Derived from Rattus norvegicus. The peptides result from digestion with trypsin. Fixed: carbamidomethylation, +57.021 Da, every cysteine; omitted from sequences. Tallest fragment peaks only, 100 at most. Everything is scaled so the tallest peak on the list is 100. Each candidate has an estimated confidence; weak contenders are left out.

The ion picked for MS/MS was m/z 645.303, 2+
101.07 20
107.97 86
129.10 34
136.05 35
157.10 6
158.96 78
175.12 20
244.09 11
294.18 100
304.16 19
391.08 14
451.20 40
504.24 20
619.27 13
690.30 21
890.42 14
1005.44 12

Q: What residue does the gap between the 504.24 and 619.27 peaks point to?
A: Between the peaks lies a gap of 115.03, matching aspartate (D), for which the residue mass is 115.03.

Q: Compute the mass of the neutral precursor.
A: Computed: 1288.591 Da. Method: (m/z − 1.00728) × 2.

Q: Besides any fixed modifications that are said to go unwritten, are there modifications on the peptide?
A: Yes. To be listed: deamidation on Q11.

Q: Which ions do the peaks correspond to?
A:
* 175.12 = y1
* 304.16 = y2
* 504.24 = y4
* 619.27 = y5
* 690.30 = y6
* 890.42 = y8
* 1005.44 = y9
* 157.10 = b2
* 129.10 = a2
* 101.07 = imm Q

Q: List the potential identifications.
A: GVQDSIADAEQ[+0.9840]R
Match probability: 99%
Also possible: none